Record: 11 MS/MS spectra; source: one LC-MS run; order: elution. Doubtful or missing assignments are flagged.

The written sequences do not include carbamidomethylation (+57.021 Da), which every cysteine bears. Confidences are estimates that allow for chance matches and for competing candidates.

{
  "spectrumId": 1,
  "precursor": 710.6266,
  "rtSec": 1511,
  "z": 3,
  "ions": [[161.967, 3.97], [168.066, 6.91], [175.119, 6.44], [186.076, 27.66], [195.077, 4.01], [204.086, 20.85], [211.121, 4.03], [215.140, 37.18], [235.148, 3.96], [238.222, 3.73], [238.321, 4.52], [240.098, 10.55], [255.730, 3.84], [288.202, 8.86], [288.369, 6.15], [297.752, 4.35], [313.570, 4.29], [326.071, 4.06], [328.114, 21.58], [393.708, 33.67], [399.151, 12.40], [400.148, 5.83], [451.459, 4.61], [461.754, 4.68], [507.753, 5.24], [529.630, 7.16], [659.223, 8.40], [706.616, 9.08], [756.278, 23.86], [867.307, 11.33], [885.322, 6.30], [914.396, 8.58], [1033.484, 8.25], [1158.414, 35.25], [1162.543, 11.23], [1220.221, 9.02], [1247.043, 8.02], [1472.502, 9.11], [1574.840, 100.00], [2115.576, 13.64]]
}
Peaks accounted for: no ion series assigned
Putative peptide: not identified

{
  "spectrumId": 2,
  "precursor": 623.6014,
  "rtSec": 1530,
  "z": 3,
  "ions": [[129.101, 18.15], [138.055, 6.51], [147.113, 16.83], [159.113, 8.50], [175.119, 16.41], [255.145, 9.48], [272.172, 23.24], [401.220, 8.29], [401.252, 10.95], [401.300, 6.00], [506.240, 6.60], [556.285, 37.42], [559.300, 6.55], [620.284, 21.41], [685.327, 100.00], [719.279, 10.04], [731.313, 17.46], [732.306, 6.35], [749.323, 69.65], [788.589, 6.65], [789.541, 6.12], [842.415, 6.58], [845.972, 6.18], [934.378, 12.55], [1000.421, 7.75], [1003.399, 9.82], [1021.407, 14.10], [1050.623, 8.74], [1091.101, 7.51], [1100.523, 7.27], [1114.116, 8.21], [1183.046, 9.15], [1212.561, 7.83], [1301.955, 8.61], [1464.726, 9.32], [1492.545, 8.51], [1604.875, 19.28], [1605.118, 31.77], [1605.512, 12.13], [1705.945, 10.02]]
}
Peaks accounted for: no ion series assigned
Putative peptide: no peptide assigned

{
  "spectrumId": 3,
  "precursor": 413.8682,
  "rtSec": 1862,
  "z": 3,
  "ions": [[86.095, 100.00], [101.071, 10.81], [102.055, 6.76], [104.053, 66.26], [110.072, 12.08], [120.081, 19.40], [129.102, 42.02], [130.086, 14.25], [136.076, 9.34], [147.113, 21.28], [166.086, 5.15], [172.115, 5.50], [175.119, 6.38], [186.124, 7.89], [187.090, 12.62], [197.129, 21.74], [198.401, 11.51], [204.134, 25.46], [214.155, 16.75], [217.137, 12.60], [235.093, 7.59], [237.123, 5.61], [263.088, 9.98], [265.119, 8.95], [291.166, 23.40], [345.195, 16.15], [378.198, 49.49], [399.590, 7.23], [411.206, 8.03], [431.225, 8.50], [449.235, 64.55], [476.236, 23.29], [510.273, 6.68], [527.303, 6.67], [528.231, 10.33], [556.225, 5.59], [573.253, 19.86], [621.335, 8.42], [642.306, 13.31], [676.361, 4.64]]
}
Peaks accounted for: no ion series assigned
Putative peptide: unidentified

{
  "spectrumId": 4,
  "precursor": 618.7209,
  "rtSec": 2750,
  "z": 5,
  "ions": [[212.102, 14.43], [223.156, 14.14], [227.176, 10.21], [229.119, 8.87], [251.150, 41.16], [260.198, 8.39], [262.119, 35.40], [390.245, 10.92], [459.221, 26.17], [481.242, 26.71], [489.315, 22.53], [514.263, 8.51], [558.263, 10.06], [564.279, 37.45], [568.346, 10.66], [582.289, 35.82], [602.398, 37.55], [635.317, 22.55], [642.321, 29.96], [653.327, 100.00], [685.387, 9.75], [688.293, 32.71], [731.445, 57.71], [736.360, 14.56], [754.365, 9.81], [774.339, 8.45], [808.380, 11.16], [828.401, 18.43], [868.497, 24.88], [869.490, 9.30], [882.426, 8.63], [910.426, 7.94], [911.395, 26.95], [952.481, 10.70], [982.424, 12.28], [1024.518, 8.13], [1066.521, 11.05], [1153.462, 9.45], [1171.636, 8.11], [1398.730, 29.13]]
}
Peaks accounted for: no ion series assigned
Putative peptide: unidentified
Part of the spectrum fits: HLTETATQATSVTTHIVESSQHEIVSKR (5+, m/z 618.92): 251.150 = b2, 390.245 = y3, 481.242 = b4, 489.315 = y4, 582.289 = b5, 602.398 = y5, 653.327 = b6, 731.445 = y6, 868.497 = y7, 882.426 = b8, 1398.730 = y12

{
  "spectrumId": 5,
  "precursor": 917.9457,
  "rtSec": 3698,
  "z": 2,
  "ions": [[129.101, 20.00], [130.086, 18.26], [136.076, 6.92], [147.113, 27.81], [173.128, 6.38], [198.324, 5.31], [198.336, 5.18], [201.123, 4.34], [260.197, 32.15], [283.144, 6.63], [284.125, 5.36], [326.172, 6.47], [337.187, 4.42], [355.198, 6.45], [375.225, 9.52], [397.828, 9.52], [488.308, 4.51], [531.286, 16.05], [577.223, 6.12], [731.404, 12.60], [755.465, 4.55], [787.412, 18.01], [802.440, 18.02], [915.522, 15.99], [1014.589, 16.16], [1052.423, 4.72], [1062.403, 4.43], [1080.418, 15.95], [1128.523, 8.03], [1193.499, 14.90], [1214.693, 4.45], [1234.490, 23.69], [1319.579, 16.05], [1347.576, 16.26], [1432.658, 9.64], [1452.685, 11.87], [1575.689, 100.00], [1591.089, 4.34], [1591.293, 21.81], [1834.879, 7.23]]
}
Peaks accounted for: no ion series assigned
Putative peptide: no confident match

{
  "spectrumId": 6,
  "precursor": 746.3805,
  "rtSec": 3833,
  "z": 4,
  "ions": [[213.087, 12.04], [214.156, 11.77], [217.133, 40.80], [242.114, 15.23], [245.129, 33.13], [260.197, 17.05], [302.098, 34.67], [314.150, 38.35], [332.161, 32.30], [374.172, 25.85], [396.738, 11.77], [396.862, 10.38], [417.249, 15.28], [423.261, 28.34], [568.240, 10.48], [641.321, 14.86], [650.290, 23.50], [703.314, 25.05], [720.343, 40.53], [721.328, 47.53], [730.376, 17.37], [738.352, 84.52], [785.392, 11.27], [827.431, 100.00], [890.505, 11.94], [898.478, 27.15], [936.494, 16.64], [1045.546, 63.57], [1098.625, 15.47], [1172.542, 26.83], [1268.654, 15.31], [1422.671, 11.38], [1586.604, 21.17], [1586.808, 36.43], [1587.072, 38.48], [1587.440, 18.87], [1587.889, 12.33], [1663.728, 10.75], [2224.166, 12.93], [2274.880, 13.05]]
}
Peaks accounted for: 214.156 = a2, 242.114 = internal PGS, 260.197 = y2, 374.172 = internal PFE, 423.261 = y3, 568.240 = internal PGSYY, 650.290 = b6-NH3, 720.343 = b7-H2O, 721.328 = b7-NH3, 730.376 = y6, 738.352 = b7, 827.431 = y7, 936.494 = y16^2
Putative peptide: QLSHNSAPFEPTFRPEGLFPGSYYLK - 60%; else something unlisted - 40%

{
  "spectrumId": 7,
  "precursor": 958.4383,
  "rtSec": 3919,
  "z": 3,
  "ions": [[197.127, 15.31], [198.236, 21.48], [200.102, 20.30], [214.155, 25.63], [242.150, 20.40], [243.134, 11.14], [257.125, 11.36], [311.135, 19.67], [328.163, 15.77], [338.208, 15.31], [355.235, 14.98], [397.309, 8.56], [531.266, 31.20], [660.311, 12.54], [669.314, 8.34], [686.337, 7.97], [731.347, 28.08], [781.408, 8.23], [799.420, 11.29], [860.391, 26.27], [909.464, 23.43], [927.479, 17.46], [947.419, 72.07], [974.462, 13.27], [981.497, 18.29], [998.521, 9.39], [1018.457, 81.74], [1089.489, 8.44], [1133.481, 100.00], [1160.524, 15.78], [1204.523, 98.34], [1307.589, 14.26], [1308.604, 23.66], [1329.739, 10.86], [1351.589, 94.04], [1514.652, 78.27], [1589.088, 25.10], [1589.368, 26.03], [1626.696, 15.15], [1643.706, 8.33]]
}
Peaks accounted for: 1204.523 = y9, 1307.589 = y22^2
Putative peptide: VCGDRAVNHNFGQLTCESCKAFFR - 20%; else [-17.0265]-QSVVGSVTSTDIDENAVEMM[+15.9949]LAMGFSR - 15%; else [-17.0265]-QSVVGSVTSTDIDENAVEM[+15.9949]MLAMGFSR - 10%; else something unlisted - 55%

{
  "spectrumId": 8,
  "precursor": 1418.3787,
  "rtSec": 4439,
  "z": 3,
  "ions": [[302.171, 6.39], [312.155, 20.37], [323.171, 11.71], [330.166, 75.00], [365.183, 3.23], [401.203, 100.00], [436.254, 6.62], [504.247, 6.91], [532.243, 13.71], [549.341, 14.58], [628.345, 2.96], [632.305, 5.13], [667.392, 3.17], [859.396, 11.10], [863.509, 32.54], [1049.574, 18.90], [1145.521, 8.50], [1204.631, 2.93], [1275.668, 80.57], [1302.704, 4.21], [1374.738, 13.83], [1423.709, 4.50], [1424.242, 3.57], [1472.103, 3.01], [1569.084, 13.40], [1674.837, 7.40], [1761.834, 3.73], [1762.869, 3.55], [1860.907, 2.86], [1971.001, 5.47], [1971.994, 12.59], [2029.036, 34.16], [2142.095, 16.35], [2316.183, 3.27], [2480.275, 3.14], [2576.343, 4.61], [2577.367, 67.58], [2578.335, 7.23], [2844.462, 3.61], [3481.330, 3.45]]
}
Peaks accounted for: no ion series assigned
Putative peptide: no reliable match

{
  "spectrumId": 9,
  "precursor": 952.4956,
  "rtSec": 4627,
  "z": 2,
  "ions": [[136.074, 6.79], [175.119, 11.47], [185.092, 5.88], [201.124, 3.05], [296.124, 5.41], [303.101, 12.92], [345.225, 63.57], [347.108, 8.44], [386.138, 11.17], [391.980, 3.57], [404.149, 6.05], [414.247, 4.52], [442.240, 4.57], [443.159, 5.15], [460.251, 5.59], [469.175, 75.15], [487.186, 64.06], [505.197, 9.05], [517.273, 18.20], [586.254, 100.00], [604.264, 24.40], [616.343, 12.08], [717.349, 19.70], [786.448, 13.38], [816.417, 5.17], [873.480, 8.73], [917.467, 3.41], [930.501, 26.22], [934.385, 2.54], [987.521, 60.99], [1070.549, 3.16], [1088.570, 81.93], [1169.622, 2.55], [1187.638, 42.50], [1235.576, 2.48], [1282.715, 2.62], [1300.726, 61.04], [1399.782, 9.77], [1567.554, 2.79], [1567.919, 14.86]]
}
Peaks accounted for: no ion series assigned
Putative peptide: unidentified

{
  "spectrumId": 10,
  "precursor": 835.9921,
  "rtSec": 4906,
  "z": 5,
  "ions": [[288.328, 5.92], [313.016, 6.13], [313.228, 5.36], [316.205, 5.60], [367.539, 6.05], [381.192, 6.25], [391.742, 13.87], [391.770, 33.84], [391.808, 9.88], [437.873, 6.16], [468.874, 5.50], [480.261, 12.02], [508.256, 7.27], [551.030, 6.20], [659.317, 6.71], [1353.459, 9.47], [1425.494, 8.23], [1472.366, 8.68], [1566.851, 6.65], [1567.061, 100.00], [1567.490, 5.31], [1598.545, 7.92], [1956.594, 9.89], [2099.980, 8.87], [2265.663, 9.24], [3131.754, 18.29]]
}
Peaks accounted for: no ion series assigned
Putative peptide: not identified

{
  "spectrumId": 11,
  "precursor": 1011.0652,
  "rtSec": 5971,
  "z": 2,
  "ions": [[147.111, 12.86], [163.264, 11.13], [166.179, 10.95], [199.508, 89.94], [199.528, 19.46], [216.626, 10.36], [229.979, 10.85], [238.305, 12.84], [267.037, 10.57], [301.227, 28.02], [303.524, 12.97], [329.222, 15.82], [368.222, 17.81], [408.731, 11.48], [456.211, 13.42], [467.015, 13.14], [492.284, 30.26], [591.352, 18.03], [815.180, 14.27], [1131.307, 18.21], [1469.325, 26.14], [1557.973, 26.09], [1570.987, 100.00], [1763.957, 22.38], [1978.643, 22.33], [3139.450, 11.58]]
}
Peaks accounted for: no ion series assigned
Putative peptide: none found

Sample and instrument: This sample is of Schistosoma mansoni origin. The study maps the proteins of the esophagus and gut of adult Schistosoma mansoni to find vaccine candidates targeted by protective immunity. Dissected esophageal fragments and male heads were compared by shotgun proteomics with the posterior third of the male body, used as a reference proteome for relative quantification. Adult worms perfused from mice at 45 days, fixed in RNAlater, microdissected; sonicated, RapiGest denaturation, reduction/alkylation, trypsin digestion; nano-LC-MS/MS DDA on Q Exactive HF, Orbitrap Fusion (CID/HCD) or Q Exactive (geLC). The sample: material: esophageal fragment; time: adult, 45 days after mouse infection. The proteins were cleaved with trypsin.